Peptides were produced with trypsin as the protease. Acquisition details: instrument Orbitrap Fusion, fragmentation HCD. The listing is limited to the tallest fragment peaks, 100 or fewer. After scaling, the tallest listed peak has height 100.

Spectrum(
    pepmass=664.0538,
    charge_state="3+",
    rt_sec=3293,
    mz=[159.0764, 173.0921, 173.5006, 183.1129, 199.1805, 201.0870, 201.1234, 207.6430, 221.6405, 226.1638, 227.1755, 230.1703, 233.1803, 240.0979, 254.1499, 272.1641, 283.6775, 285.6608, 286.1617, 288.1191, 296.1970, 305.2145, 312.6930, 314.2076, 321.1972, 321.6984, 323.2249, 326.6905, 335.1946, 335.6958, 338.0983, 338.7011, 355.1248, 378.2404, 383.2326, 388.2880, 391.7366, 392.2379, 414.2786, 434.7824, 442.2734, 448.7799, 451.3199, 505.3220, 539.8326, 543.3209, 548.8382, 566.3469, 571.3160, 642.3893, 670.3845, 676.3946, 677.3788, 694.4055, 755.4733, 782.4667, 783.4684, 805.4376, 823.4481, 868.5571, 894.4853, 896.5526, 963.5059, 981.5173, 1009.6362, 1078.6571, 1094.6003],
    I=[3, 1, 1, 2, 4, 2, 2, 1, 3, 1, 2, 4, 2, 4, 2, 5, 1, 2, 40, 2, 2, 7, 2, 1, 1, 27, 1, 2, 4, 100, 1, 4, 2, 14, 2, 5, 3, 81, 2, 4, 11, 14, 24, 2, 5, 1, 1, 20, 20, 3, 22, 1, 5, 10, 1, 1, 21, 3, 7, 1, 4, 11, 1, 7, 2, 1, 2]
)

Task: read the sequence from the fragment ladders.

The precursor ion at m/z 664.0538 carries charge 3+, so its neutral mass is 1989.140 Da.

y fragments, read from the C-terminus, starting with one water and one proton (19.018):
y1 451.3199: +432.3021 = K(+304.21)
y2 566.3469: +115.0270 = D
y3 694.4055: +128.0586 = Q
y4 823.4481: +129.0426 = E
y5 894.4853: +71.0372 = A
y6 981.5173: +87.0320 = S
y7 1094.6003: +113.0830 = L/I
Final y -> MH+: 895.55 = a gap, left open

With a proton (1.007) as the starting point, the b ladder from the N-terminus reads:
b1 442.2734: +441.2661 = H with the terminal +304.21
b2 571.3160: +129.0426 = E
b3 670.3845: +99.0685 = V
b4 783.4684: +113.0839 = L/I
b5 896.5526: +113.0842 = L/I
b6 1009.6362: +113.0836 = L/I

[TMTpro]-HEVLLISAEQDK[TMTpro] matches; calculated mass 1989.139 Da. Telling L from I takes more than these masses.

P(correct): 99%
Annotated peaks: b3 2+ = 335.6958, b4 2+ = 392.2379, b2 2+ = 286.1617, y1 = 451.3199, b3 = 670.3845, b4 = 783.4684, b2 = 571.3160, y2 = 566.3469, b5 2+ = 448.7799, b5 = 896.5526, b1 = 442.2734, y3 = 694.4055, whole tag = 305.2145, y6 = 981.5173, y4 = 823.4481, y3-NH3 = 677.3788, b7-H2O 2+ = 539.8326, y3-H2O 2+ = 338.7011, y5 = 894.4853, LL-CO internal = 199.1805, b1 2+ = 221.6405, y4-H2O = 805.4376, SA internal = 159.0764, a3 = 642.3893, IS-H2O internal = 183.1129, a1 = 414.2786, LIS-H2O internal = 296.1970, IS internal = 201.1234, LL internal = 227.1755, b3-H2O 2+ = 326.6905, b6 = 1009.6362, b4-H2O 2+ = 383.2326, b6 2+ = 505.3220, AE internal = 201.0870, SAE internal = 288.1191, y7 = 1094.6003, a4 = 755.4733, a2 = 543.3209, y3-H2O = 676.3946, y2 2+ = 283.6775, AE-CO internal = 173.0921, y1 2+ = 226.1638, LIS internal = 314.2076, b7 2+ = 548.8382, b7-H2O = 1078.6571, a5 = 868.5571, y6-H2O = 963.5059